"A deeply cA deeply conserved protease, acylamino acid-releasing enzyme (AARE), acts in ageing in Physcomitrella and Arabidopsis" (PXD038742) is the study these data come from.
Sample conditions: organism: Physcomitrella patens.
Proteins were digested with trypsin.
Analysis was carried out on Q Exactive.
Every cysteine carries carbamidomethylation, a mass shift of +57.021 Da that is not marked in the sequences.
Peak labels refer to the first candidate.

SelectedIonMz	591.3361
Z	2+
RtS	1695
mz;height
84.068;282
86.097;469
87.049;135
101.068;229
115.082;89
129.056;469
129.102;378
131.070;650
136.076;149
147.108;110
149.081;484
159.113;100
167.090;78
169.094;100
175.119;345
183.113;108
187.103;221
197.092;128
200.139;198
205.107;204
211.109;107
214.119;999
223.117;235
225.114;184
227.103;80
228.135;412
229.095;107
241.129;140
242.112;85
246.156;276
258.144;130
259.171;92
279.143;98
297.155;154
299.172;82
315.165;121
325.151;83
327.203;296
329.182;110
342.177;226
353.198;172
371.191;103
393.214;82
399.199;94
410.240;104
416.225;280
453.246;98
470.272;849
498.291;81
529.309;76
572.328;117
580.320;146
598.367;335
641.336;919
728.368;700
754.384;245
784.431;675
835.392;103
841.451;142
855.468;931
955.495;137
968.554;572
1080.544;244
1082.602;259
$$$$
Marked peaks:
| m/z | ion |
|---|---|
| 86.097 | imm(L/I) |
| 175.119 | y1 |
| 197.092 | b2-NH3 |
| 214.119 | b2 |
| 297.155 | int(GEK-H2O) |
| 299.172 | int(NLA) |
| 315.165 | int(GEK) |
| 327.203 | b3 |
| 371.191 | int(LAGE) |
| 453.246 | y4-NH3 |
| 470.272 | y4 |
| 598.367 | y5 |
| 784.431 | y7 |
| 855.468 | y8 |
| 968.554 | y9 |
| 1082.602 | y10 |
First choice: VNLAGEKPPTR
Match probability: 99%
Calculated mass: 1180.6564 Da
Backbone bonds with an ion: 7 of 10
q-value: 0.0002
Source protein: RRM domain-containing protein (LOC112285874, A0A2K1K7L6)
Location: 300-310
Precursor neutral mass: 1180.658 Da